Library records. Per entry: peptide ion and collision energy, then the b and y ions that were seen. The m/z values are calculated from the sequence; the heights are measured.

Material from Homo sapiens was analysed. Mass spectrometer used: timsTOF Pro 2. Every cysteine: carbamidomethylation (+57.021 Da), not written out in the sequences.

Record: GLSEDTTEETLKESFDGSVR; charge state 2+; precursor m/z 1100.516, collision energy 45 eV
m/z 387.187 intensiteit 48 = b4
m/z 418.241 intensiteit 100 = y4
m/z 502.214 intensiteit 11 = b5
m/z 533.268 intensiteit 40 = y5
m/z 603.262 intensiteit 30 = b6
m/z 680.336 intensiteit 72 = y6
m/z 767.368 intensiteit 74 = y7
m/z 896.411 intensiteit 49 = y8
m/z 962.395 intensiteit 60 = b9
m/z 1024.506 intensiteit 25 = y9
m/z 1063.443 intensiteit 39 = b10
m/z 1137.590 intensiteit 47 = y10
m/z 1176.527 intensiteit 10 = b11
m/z 1238.638 intensiteit 49 = y11
m/z 1304.622 intensiteit 10 = b12
m/z 1367.680 intensiteit 42 = y12
m/z 1433.664 intensiteit 10 = b13
m/z 1597.770 intensiteit 47 = y14

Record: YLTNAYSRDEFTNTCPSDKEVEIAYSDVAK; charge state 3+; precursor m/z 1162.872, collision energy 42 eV
m/z 378.202 intensiteit 32 = b3
m/z 676.359 intensiteit 100 = y12++
m/z 682.341 intensiteit 17 = y6
m/z 1094.573 intensiteit 10 = y10
m/z 1403.137 intensiteit 11 = b24++
m/z 1553.769 intensiteit 41 = y14

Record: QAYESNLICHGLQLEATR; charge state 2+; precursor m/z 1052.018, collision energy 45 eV
m/z 347.204 intensiteit 100 = y3
m/z 476.246 intensiteit 89 = y4
m/z 492.209 intensiteit 25 = b4
m/z 887.495 intensiteit 15 = y8
m/z 1024.553 intensiteit 14 = y9

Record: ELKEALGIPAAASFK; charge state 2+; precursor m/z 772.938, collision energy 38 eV
m/z 371.229 intensiteit 37 = b3
m/z 381.213 intensiteit 4 = y3
m/z 452.250 intensiteit 14 = y4
m/z 500.271 intensiteit 24 = b4
m/z 523.287 intensiteit 23 = y5
m/z 571.309 intensiteit 13 = b5
m/z 594.325 intensiteit 18 = y6
m/z 684.393 intensiteit 33 = b6
m/z 691.377 intensiteit 100 = y7
m/z 741.414 intensiteit 29 = b7
m/z 804.461 intensiteit 9 = y8
m/z 854.498 intensiteit 9 = b8
m/z 861.483 intensiteit 24 = y9
m/z 974.567 intensiteit 13 = y10
m/z 1045.604 intensiteit 33 = y11
m/z 1164.662 intensiteit 5 = b12
m/z 1174.647 intensiteit 4 = y12
m/z 1302.742 intensiteit 4 = y13

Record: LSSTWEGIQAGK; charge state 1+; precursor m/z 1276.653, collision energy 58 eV
m/z 403.230 intensiteit 100 = y4
m/z 516.314 intensiteit 82 = y5
m/z 573.336 intensiteit 14 = y6
m/z 702.378 intensiteit 64 = y7
m/z 761.346 intensiteit 24 = b7
m/z 874.430 intensiteit 37 = b8
m/z 888.457 intensiteit 75 = y8
m/z 1073.526 intensiteit 12 = b10

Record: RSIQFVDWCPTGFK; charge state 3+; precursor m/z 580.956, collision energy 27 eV
m/z 294.181 intensiteit 13 = y2
m/z 316.679 intensiteit 60 = b5++
m/z 351.203 intensiteit 63 = y3
m/z 357.224 intensiteit 78 = b3
m/z 452.250 intensiteit 27 = y4
m/z 485.283 intensiteit 100 = b4
m/z 549.303 intensiteit 95 = y5
m/z 632.352 intensiteit 62 = b5
m/z 709.334 intensiteit 78 = y6
m/z 731.420 intensiteit 54 = b6
m/z 846.447 intensiteit 28 = b7
m/z 895.413 intensiteit 24 = y7
m/z 1010.440 intensiteit 56 = y8
m/z 1109.508 intensiteit 29 = y9

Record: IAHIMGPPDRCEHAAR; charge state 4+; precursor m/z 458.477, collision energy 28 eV
m/z 246.156 intensiteit 41 = y2
m/z 317.193 intensiteit 26 = y3
m/z 322.187 intensiteit 32 = b3
m/z 450.217 intensiteit 33 = y7++
m/z 454.252 intensiteit 83 = y4
m/z 507.730 intensiteit 24 = y8++
m/z 556.257 intensiteit 100 = y9++
m/z 583.295 intensiteit 7 = y5
m/z 604.783 intensiteit 26 = y10++
m/z 633.294 intensiteit 49 = y11++
m/z 743.325 intensiteit 22 = y6
m/z 755.356 intensiteit 7 = y13++

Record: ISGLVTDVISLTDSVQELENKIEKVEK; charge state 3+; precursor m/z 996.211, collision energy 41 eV
m/z 258.145 intensiteit 60 = b3
m/z 371.229 intensiteit 23 = b4
m/z 470.297 intensiteit 25 = b5
m/z 503.319 intensiteit 22 = y4
m/z 785.440 intensiteit 100 = b8
m/z 793.443 intensiteit 17 = y13++
m/z 944.997 intensiteit 38 = y16++
m/z 987.583 intensiteit 21 = y8
m/z 1001.539 intensiteit 22 = y17++
m/z 1045.055 intensiteit 22 = y18++
m/z 1101.597 intensiteit 40 = y19++
m/z 1151.131 intensiteit 10 = y20++
m/z 1208.645 intensiteit 30 = y21++
m/z 1229.710 intensiteit 9 = y10
m/z 1259.168 intensiteit 66 = y22++
m/z 1308.703 intensiteit 29 = y23++
m/z 1365.245 intensiteit 35 = y24++
m/z 1393.755 intensiteit 39 = y25++
m/z 1437.271 intensiteit 54 = y26++

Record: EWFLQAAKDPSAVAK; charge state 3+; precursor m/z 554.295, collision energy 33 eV
m/z 408.235 intensiteit 75 = y8++
m/z 475.287 intensiteit 52 = y5
m/z 572.340 intensiteit 67 = y6
m/z 687.367 intensiteit 95 = y7
m/z 704.340 intensiteit 100 = b5
m/z 815.462 intensiteit 32 = y8
m/z 957.536 intensiteit 75 = y10

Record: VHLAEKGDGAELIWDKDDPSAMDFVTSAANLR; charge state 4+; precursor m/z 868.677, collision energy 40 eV
m/z 288.203 intensiteit 62 = y2
m/z 350.219 intensiteit 45 = b3
m/z 402.246 intensiteit 76 = y3
m/z 421.256 intensiteit 31 = b4
m/z 425.725 intensiteit 42 = b8++
m/z 473.283 intensiteit 59 = y4
m/z 544.320 intensiteit 19 = y5
m/z 547.285 intensiteit 18 = y10++
m/z 550.298 intensiteit 47 = b5
m/z 554.275 intensiteit 8 = b11++
m/z 610.817 intensiteit 66 = b12++
m/z 631.352 intensiteit 46 = y6
m/z 667.359 intensiteit 63 = b13++
m/z 678.393 intensiteit 8 = b6
m/z 732.400 intensiteit 100 = y7
m/z 817.912 intensiteit 25 = b15++
m/z 831.468 intensiteit 83 = y8
m/z 850.442 intensiteit 19 = b8
m/z 907.463 intensiteit 8 = b9
m/z 976.955 intensiteit 42 = y18++
m/z 978.537 intensiteit 17 = y9
m/z 996.987 intensiteit 15 = b18++
m/z 1045.513 intensiteit 18 = b19++
m/z 1069.994 intensiteit 51 = y19++
m/z 1089.029 intensiteit 36 = b20++
m/z 1093.564 intensiteit 42 = y10
m/z 1107.543 intensiteit 25 = b11
m/z 1124.548 intensiteit 48 = b21++
m/z 1190.068 intensiteit 19 = b22++
m/z 1220.627 intensiteit 19 = b12
m/z 1224.604 intensiteit 18 = y11
m/z 1247.581 intensiteit 25 = b23++
m/z 1247.600 intensiteit 63 = y22++
m/z 1321.116 intensiteit 8 = b24++
m/z 1333.711 intensiteit 18 = b13

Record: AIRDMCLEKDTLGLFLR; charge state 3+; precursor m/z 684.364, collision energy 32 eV
m/z 374.167 intensiteit 80 = b6++
m/z 435.271 intensiteit 11 = y3
m/z 456.257 intensiteit 27 = b4
m/z 531.819 intensiteit 43 = y9++
m/z 548.355 intensiteit 24 = y4
m/z 587.297 intensiteit 64 = b5
m/z 596.340 intensiteit 11 = y10++
m/z 605.377 intensiteit 60 = y5
m/z 616.792 intensiteit 11 = b10++
m/z 652.882 intensiteit 39 = y11++
m/z 667.316 intensiteit 100 = b11++
m/z 718.461 intensiteit 40 = y6
m/z 723.858 intensiteit 82 = b12++
m/z 747.328 intensiteit 25 = b6
m/z 819.509 intensiteit 58 = y7
m/z 860.412 intensiteit 21 = b7
m/z 933.982 intensiteit 58 = y15++
m/z 934.536 intensiteit 24 = y8
m/z 989.454 intensiteit 13 = b8
m/z 1062.631 intensiteit 58 = y9
m/z 1117.549 intensiteit 21 = b9
m/z 1191.673 intensiteit 46 = y10
m/z 1232.576 intensiteit 44 = b10

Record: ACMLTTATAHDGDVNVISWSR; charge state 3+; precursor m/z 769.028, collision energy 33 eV
m/z 232.075 intensiteit 54 = b2
m/z 363.116 intensiteit 80 = b3
m/z 448.230 intensiteit 51 = y3
m/z 476.200 intensiteit 49 = b4
m/z 529.742 intensiteit 36 = b10++
m/z 535.262 intensiteit 53 = y4
m/z 577.247 intensiteit 34 = b5
m/z 648.346 intensiteit 48 = y5
m/z 692.834 intensiteit 78 = y12++
m/z 728.352 intensiteit 46 = y13++
m/z 747.415 intensiteit 28 = y6
m/z 778.876 intensiteit 45 = y14++
m/z 779.835 intensiteit 17 = b15++
m/z 814.395 intensiteit 86 = y15++
m/z 829.369 intensiteit 12 = b16++
m/z 861.458 intensiteit 29 = y7
m/z 864.919 intensiteit 100 = y16++
m/z 915.442 intensiteit 29 = y17++
m/z 960.526 intensiteit 48 = y8
m/z 971.984 intensiteit 36 = y18++
m/z 1037.505 intensiteit 94 = y19++
m/z 1075.553 intensiteit 61 = y9
m/z 1132.575 intensiteit 55 = y10
m/z 1247.601 intensiteit 60 = y11
m/z 1345.551 intensiteit 27 = b13
m/z 1455.698 intensiteit 12 = y13

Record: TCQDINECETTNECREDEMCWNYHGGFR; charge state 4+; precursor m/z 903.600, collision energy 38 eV
m/z 262.086 intensiteit 34 = b2
m/z 379.209 intensiteit 76 = y3
m/z 390.144 intensiteit 88 = b3
m/z 425.701 intensiteit 96 = y7++
m/z 436.230 intensiteit 38 = y4
m/z 505.171 intensiteit 49 = b4
m/z 573.289 intensiteit 50 = y5
m/z 598.756 intensiteit 18 = y9++
m/z 618.255 intensiteit 28 = b5
m/z 664.277 intensiteit 50 = y10++
m/z 736.353 intensiteit 39 = y6
m/z 928.883 intensiteit 100 = y14++
m/z 1180.965 intensiteit 61 = y18++
m/z 1196.505 intensiteit 70 = y9
m/z 1231.489 intensiteit 32 = y19++
m/z 1296.010 intensiteit 43 = y20++
m/z 1376.026 intensiteit 16 = y21++
m/z 1440.547 intensiteit 66 = y22++
m/z 1554.110 intensiteit 14 = y24++